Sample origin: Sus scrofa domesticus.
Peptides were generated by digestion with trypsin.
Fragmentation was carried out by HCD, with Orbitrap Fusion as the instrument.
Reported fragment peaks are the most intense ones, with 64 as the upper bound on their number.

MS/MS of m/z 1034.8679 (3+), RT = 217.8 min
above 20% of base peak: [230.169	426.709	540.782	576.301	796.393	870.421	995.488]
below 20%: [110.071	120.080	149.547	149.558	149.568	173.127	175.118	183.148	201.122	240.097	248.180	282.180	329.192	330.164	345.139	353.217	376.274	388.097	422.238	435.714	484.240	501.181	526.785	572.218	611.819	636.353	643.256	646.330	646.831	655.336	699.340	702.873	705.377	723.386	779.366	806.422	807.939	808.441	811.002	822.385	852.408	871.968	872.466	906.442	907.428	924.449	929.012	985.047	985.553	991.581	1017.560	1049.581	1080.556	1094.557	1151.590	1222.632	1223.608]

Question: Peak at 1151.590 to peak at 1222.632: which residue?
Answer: A difference of 71.042 is observed; it matches alanine (A), residue mass 71.037.

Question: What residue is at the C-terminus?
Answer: That is arginine (R).

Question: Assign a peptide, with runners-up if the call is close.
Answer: (tmt)-ATFSSM(ox)PLAASISAVSLEVAQPGPSEGPR
How sure: 99%

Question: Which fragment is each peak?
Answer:
120.080,Imm-F
173.127,internal-SI-CO
175.118,y1
201.122,internal-SI
230.169,intact tag
282.180,internal-PLA
329.192,y3
330.164,internal-SLE
353.217,internal-PLAA
636.353,b4
699.340,y7
705.377,b5-H2O
723.386,b5
779.366,y8-NH3
796.393,y8
806.422,b6-CH4SO
852.408,b6-H2O
870.421,b6
906.442,y9-H2O
907.428,y9-NH3
924.449,y9
995.488,y10
1080.556,b8
1094.557,y11
1151.590,b9
1222.632,b10
1223.608,y12

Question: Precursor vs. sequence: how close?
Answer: Theoretical m/z = 1034.8708, thus error = -2.8 ppm.

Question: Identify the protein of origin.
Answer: Basement membrane-specific heparan sulfate proteoglycan core protein (A0A481BCW8), residues 1499 to 1527 (not unique: other genes encoding it, 14).